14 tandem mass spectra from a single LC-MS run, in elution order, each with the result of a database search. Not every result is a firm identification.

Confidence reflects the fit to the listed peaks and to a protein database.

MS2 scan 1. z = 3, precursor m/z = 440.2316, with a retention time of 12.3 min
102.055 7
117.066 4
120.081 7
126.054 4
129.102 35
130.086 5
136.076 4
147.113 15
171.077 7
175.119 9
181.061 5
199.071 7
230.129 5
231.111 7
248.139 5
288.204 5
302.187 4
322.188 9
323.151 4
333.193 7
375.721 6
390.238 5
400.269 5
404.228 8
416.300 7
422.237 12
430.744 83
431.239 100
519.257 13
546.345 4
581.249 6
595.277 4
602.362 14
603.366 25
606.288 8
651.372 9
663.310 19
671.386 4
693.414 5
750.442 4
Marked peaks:
y1+ +R: 175.119
y3+ +PK: 400.269
y6+ +GVD: 671.386
imm(E): 102.055
imm(Y): 136.076
Candidates, best first:
  LQNEYGVDPKR, 40%

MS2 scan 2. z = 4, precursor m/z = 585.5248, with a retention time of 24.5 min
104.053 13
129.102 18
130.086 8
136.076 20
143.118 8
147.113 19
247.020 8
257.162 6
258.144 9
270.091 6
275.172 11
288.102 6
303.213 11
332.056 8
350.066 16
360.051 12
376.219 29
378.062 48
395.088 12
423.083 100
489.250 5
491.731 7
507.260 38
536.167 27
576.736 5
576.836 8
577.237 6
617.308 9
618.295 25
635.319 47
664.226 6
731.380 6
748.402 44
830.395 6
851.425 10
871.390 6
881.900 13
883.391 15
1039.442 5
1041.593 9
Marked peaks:
y2+ +KR: 303.213
y15++: 881.900
b16++: 830.395
a2+: 143.118
imm(M): 104.053
imm(Y): 136.076
Candidates, best first:
  VAYSGVCGTDVHIYHGMMDKR, 35%

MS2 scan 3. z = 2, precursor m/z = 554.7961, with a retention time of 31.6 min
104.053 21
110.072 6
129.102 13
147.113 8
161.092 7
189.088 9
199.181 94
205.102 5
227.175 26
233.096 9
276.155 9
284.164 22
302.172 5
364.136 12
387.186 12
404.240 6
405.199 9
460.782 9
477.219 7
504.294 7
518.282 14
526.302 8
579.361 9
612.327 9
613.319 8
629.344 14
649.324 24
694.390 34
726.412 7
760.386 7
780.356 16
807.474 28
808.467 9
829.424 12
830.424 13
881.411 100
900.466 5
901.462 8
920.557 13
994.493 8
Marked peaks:
y1+ +K: 147.113
y2+ +E: 276.155
y3+ +E: 405.199
y4+ +L: 518.282
y5+ +M: 649.324
y6+ +M: 780.356
y7+ +T: 881.411
y8+ +I: 994.493
b2+ +LI: 227.175
y1-H2O+: 129.102
y3-H2O+: 387.186
a2+: 199.181
int(TM-CO): 205.102
int(TM): 233.096
int(TMM): 364.136
int(ITMM): 477.219
imm(M): 104.053
Candidates, best first:
  LITMMLEEK picked at isotope +1, 99%

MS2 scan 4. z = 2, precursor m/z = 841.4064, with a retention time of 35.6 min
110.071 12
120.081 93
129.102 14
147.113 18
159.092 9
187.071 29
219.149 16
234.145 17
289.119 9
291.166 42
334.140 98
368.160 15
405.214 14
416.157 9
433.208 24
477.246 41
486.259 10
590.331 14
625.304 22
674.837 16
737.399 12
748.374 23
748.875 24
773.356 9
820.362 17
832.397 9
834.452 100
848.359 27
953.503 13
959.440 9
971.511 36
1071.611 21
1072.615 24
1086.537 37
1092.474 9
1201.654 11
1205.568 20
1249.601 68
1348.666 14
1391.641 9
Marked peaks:
y1+ +K: 147.113
y2+ +S: 234.145
y3+ +G: 291.166
y4+ +W: 477.246
y5+ +L: 590.331
y6+ +F: 737.399
y7+ +P: 834.452
y8+ +H: 971.511
y8++: 486.259
y9+ +D: 1086.537
y10+ +Y: 1249.601
y10++: 625.304
y11+ +V: 1348.666
y11++: 674.837
y12++ +F: 748.374
b2+ +GE: 187.071
b3+ +F: 334.140
b4+ +V: 433.208
b7+ +YDH: 848.359
b9+ +PF: 1092.474
b10+ +L: 1205.568
b11+ +W: 1391.641
y1-H2O+: 129.102
y8-H2O+: 953.503
a4+: 405.214
a7+: 820.362
parent-H2O++: 832.397
int(YDH): 416.157
imm(H): 110.071
imm(F): 120.081
imm(W): 159.092
y12++ isotope: 748.875
Candidates, best first:
  GEFVYDHPFLWGSK, 99%

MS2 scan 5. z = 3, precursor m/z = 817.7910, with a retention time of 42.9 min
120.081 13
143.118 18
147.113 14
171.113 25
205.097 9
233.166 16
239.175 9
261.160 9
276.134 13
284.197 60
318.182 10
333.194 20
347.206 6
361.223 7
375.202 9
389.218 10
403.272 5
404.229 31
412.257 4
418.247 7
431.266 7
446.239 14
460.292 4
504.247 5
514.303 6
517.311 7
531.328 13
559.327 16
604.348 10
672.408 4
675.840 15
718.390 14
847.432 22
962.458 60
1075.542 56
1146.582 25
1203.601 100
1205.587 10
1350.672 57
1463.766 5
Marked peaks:
y1+ +K: 147.113
y5+: 559.327
y6+ +L: 672.408
imm(F): 120.081
Candidates, best first:
  FFTPVYVDNKLQGIVGLNLNAK picked at isotope +1, 50%
  IERVIEDRRPTIIVIDEAWK, 5%
More than one peptide fits the precursor and some of the fragments.

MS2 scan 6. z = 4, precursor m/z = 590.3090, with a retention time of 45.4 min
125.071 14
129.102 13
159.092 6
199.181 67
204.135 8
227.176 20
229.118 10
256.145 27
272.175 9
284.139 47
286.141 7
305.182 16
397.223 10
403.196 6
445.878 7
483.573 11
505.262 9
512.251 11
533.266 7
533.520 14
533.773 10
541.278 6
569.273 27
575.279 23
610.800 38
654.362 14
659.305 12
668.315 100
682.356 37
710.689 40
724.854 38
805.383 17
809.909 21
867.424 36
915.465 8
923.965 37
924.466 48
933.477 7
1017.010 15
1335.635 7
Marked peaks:
y2+ +GK: 204.135
y3+ +T: 305.182
y5+ +AE: 505.262
y7+ +HY: 805.383
y7++: 403.196
y8+ +K: 933.477
y10++ +SE: 575.279
y11++ +A: 610.800
y12+++ +D: 445.878
y13++ +L: 724.854
y13+++: 483.573
y15++ +GL: 809.909
y16++ +D: 867.424
y17++ +I: 923.965
y18++ +W: 1017.010
y19+++ +P: 710.689
y19++++: 533.266
b2+ +LL: 227.176
y1-H2O+: 129.102
y8-H2O+: 915.465
y12-H2O++: 659.305
a2+: 199.181
int(ID): 229.118
int(PW-CO): 256.145
int(PW): 284.139
int(IDG): 286.141
int(LPW): 397.223
int(PWID): 512.251
int(PWIDG): 569.273
int(PWIDGL): 682.356
imm(W): 159.092
y19++++ isotope: 533.520
y19++++ 2nd isotope: 533.773
y17++ isotope: 924.466
Candidates, best first:
  LLPWIDGLLDASEKHYAETGK picked at isotope +2, 90%

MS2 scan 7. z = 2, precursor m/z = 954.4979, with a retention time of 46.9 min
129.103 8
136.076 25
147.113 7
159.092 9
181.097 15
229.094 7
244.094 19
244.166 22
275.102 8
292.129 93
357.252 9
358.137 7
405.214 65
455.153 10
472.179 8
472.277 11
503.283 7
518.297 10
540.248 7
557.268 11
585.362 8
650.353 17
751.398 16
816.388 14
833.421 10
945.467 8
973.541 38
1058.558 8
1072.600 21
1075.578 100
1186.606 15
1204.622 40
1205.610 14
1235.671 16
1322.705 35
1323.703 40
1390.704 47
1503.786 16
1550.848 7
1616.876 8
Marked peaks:
y1+ +K: 147.113
y2+ +P: 244.166
y3+ +L: 357.252
y4+ +D: 472.277
y5+ +L: 585.362
y9+: 973.541
y10+ +V: 1072.600
y11+ +Y: 1235.671
y12+ +S: 1322.705
b2+ +NE: 244.094
b3+ +N: 358.137
b5+ +GG: 472.179
y1-H2O+: 129.103
b5-NH3+: 455.153
parent-NH3++: 945.467
int(NGG): 229.094
imm(Y): 136.076
y12+ isotope: 1323.703
Candidates, best first:
  NENGGISYVGSMLLDLPK picked at isotope +1, 90%

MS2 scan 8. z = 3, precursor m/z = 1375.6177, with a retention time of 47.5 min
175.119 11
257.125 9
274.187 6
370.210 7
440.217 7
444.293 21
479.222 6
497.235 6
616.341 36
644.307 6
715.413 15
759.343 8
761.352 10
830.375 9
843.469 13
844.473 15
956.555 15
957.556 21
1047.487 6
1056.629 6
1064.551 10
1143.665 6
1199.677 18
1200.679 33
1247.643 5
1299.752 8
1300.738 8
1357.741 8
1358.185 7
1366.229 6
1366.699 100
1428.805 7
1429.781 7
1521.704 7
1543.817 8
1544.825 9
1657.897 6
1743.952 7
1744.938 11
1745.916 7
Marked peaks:
y10+: 1047.487
y14+: 1521.704
y14++: 761.352
Candidates, best first:
  SVQFSYVVDGEPENFM(ox)WNIDGGDPETFDGTDAEVNVK picked at isotope +1, 35%
  SVQFSYVVDGEPENFMW(ox)NIDGGDPETFDGTDAEVNVK picked at isotope +1, 5%
The site of the modification is ambiguous.

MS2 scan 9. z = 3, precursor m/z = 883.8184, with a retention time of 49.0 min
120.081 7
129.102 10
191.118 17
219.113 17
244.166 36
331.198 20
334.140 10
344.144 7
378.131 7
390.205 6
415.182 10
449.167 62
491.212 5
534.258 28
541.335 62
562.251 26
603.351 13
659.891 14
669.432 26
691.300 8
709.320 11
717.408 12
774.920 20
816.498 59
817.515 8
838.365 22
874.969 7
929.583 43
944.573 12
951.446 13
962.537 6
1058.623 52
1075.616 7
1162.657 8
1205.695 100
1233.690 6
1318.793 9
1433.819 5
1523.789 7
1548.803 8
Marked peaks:
y10+: 944.573
y11+ +M: 1075.616
y12+ +S: 1162.657
y13+ +A: 1233.690
y1-H2O+: 129.102
y7-H2O+: 669.432
Candidates, best first:
  SLKSPVSTVC[+71.0371]TGLAASMGSILLSVGAK picked at isotope +1, 60%

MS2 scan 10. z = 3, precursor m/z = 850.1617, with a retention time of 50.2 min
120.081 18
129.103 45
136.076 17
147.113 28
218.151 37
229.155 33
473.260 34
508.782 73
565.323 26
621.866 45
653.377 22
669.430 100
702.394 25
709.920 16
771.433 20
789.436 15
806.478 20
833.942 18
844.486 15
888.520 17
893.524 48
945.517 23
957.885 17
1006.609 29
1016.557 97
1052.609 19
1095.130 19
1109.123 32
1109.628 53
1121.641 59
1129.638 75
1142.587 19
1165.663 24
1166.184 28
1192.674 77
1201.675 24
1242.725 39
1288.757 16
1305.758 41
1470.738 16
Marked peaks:
y1+ +K: 147.113
y2+ +A: 218.151
y7+: 669.430
y9+ +SH: 893.524
y10+ +I: 1006.609
y11+ +D: 1121.641
y12+ +A: 1192.674
y13+ +L: 1305.758
y13++: 653.377
y14++ +L: 709.920
b6+: 702.394
b7+ +S: 789.436
b9+ +VG: 945.517
b9++: 473.260
b10+ +A: 1016.557
b10++: 508.782
b11+ +L: 1129.638
b11++: 565.323
b12+ +L: 1242.725
b12++: 621.866
b15++ +LAD: 771.433
b22++: 1109.123
b23++ +I: 1165.663
y1-H2O+: 129.103
imm(F): 120.081
b22++ isotope: 1109.628
Candidates, best first:
  FRVIADSVGALLLADISHPAGLIAK picked at isotope +1, 99%

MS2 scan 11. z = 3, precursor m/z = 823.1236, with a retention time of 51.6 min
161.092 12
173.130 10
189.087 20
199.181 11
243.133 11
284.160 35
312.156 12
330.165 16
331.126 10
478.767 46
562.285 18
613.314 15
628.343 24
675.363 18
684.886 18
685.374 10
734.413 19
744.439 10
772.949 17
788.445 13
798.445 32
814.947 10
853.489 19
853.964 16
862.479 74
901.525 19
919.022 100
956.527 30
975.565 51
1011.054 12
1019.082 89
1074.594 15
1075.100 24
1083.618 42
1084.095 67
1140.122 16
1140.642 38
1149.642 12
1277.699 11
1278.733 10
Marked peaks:
y6+: 744.439
y8+ +PD: 956.527
y8++: 478.767
y11++ +AID: 628.343
y12++ +I: 684.886
y13++ +V: 734.413
y14++ +Q: 798.445
y15++ +Q: 862.479
y16++ +L: 919.022
y17++ +L: 975.565
y18++ +S: 1019.082
b2+ +TS: 189.087
y15-NH3++: 853.964
y19-H2O++: 1074.594
y19-NH3++: 1075.100
b3-H2O+: 284.160
b6-H2O+: 613.314
a2+: 161.092
int(LE): 243.133
int(SLE-H2O): 312.156
int(SLE): 330.165
Candidates, best first:
  TSLESLLQQVIAIDPDRQTALR, 99%

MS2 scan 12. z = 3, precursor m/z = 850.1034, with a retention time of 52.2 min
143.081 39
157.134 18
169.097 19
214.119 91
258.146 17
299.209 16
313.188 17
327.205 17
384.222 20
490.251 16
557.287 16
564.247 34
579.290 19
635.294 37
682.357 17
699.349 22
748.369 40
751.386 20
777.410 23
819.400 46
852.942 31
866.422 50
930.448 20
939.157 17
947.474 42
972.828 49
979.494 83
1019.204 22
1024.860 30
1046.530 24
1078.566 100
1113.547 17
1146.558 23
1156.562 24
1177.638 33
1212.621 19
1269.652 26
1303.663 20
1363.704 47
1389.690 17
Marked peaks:
y4+: 564.247
y5+ +A: 635.294
y6+ +I: 748.369
y7+ +A: 819.400
y9+ +VQ: 1046.530
y12+ +SGL: 1303.663
b9+: 947.474
b12+ +GAA: 1146.558
b15+ +VSG: 1389.690
y2-NH3+: 258.146
y8-NH3+: 930.448
int(QAI): 313.188
Candidates, best first:
  LGTSAWYAPGAAVSGLVQAIAC[+71.0371]DQK, 90%

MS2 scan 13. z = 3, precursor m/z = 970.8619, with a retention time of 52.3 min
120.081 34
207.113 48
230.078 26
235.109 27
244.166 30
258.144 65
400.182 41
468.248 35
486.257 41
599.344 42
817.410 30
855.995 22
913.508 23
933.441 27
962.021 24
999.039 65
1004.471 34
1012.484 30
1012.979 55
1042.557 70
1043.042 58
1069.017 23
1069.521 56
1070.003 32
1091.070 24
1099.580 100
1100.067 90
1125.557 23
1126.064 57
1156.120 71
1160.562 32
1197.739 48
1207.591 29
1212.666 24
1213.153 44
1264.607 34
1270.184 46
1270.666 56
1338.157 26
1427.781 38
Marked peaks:
y9+: 933.441
y10+ +A: 1004.471
y12+ +GV: 1160.562
y20++: 999.039
y21++ +S: 1042.557
y22++ +N: 1099.580
y23++ +L: 1156.120
y24++ +L: 1212.666
y25++ +D: 1270.184
b3+ +SGL: 258.144
b5+ +LD: 486.257
b6+ +L: 599.344
b9+ +LNS: 913.508
y13-H2O+: 1270.666
y22-NH3++: 1091.070
b5-H2O+: 468.248
Candidates, best first:
  SGLLDLLNSPIGSQIIKGVAGQAGESEQK picked at isotope +1, 90%

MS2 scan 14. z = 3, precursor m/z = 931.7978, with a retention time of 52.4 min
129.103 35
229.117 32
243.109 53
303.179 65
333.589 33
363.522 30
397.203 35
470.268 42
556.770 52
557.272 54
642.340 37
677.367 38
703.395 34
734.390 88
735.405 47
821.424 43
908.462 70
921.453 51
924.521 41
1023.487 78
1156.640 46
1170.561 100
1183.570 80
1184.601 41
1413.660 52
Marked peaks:
y2+ +QR: 303.179
y5+ +NFI: 677.367
y6+ +G: 734.390
y7+ +S: 821.424
y8+ +S: 908.462
y9+ +D: 1023.487
y10+ +F: 1170.561
b2+ +NQ: 243.109
b13+: 1183.570
int(VE): 229.117
Candidates, best first:
  NQATAN(deam)GVGLQGAVVELFDSSGNFIQR, 85%

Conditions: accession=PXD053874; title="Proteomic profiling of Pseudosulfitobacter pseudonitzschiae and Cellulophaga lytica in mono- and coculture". Species in the dataset: Cellulophaga lytica and Pseudosulfitobacter pseudonitzschiae. Sample conditions: material: cells from agar colonies; medium: RMAR agar (1.2% agar). The digestion used trypsin. Fragmentation: HCD; instrument: Orbitrap Exploris 480.